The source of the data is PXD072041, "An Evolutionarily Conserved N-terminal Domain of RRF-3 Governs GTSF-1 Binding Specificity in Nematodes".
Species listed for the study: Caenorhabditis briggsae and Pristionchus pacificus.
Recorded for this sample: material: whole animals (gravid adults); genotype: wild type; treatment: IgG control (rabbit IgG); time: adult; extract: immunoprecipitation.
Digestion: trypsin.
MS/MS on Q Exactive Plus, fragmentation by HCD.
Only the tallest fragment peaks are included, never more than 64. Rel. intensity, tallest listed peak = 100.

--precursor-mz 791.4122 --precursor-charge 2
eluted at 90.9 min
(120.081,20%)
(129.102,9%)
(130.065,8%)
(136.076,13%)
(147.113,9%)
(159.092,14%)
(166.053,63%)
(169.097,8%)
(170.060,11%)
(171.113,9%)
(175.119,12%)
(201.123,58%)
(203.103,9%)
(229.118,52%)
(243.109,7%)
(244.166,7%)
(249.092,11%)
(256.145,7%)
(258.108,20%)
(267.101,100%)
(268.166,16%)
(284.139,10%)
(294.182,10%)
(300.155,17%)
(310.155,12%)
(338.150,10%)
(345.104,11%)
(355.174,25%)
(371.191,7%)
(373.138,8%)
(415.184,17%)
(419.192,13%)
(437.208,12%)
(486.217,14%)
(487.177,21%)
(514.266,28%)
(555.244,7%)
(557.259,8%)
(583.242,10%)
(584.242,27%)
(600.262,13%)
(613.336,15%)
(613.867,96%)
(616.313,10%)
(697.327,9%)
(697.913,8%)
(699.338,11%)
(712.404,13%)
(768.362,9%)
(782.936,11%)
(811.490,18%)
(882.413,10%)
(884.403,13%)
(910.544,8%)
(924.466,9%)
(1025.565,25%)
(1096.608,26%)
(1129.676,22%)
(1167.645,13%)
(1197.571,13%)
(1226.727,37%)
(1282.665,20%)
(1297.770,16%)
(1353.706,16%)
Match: DLADAADVVVVGYFK
Chance of being right: 99%
Error: +0.8 ppm
Share of listed intensity explained: 36%
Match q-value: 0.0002
From protein: Protein disulfide-isomerase (WBGene00277819, A0A454Y1F8)
Residues: 150-164
Organism: Pristionchus pacificus
Precursor neutral mass: 1580.810 Da
Interpreted peaks:
(120.081,20%) (imm F)
(129.102,9%) (y1-H2O)
(130.065,8%) (none)
(136.076,13%) (imm Y)
(147.113,9%) (y1)
(159.092,14%) (none)
(166.053,63%) (none)
(169.097,8%) (none)
(170.060,11%) (none)
(171.113,9%) (none)
(175.119,12%) (none)
(201.123,58%) (a2)
(203.103,9%) (none)
(229.118,52%) (b2)
(243.109,7%) (none)
(244.166,7%) (none)
(249.092,11%) (none)
(256.145,7%) (none)
(258.108,20%) (ADA internal)
(267.101,100%) (none)
(268.166,16%) (none)
(284.139,10%) (none)
(294.182,10%) (y2)
(300.155,17%) (b3)
(310.155,12%) (none)
(338.150,10%) (none)
(345.104,11%) (none)
(355.174,25%) (none)
(371.191,7%) (LADA internal)
(373.138,8%) (DAAD internal)
(415.184,17%) (b4)
(419.192,13%) (none)
(437.208,12%) (none)
(486.217,14%) (b5)
(487.177,21%) (none)
(514.266,28%) (y4)
(555.244,7%) (none)
(557.259,8%) (b6)
(583.242,10%) (none)
(584.242,27%) (none)
(600.262,13%) (none)
(613.336,15%) (y5)
(613.867,96%) (none)
(616.313,10%) (none)
(697.327,9%) (none)
(697.913,8%) (none)
(699.338,11%) (none)
(712.404,13%) (y6)
(768.362,9%) (none)
(782.936,11%) (none)
(811.490,18%) (none)
(882.413,10%) (none)
(884.403,13%) (none)
(910.544,8%) (y8)
(924.466,9%) (none)
(1025.565,25%) (y9)
(1096.608,26%) (y10)
(1129.676,22%) (none)
(1167.645,13%) (y11)
(1197.571,13%) (none)
(1226.727,37%) (none)
(1282.665,20%) (y12)
(1297.770,16%) (none)
(1353.706,16%) (y13)